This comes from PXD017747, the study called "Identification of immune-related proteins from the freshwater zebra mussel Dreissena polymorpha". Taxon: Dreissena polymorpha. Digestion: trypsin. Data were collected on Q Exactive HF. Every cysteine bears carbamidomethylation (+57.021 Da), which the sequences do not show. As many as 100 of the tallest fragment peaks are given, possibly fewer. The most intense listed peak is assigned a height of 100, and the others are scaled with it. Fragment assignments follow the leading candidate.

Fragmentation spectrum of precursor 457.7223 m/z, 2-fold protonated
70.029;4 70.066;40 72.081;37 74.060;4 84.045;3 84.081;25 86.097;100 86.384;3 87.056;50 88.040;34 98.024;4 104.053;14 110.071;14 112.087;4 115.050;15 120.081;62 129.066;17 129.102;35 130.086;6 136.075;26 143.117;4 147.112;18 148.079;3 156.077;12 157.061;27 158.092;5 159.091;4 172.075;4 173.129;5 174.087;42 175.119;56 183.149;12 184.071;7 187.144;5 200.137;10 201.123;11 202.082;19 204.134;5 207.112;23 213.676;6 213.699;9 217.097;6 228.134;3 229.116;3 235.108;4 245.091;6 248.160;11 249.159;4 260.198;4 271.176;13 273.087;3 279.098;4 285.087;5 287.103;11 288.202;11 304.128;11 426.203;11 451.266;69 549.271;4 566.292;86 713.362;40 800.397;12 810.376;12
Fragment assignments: 86.097 -> Imm-L/I, 566.292 -> y4+, 451.266 -> y3+, 120.081 -> Imm-F, 175.119 -> y1+, 87.056 -> a1+, 174.087 -> a2+, 713.362 -> y5+, 88.040 -> Imm-D, 136.075 -> Imm-Y, 207.112 -> SF-CO internal, 202.082 -> b2+, 271.176 -> y2-NH3+, 800.397 -> y6+, 288.202 -> y2+, 184.071 -> b2-H2O+, 217.097 -> SF-H2O internal, 158.092 -> y1-NH3+, 235.108 -> SF internal, 279.098 -> DY internal, 549.271 -> y4-NH3+, 112.087 -> Imm-R-NH3
Assignment: NSFDYLR
How sure: 99%
Modified residues: none | Theoretical neutral mass: 913.4294 Da | Error: +0.7 ppm | Cleavages seen: 6 of 6 | From protein: Band 7 domain-containing protein (DPMN_063722, A0A9D4CBW5) | Residues: 308-314 | Organism: Dreissena polymorpha | Precursor neutral mass: 913.430 Da | Order not shown by the fragments: none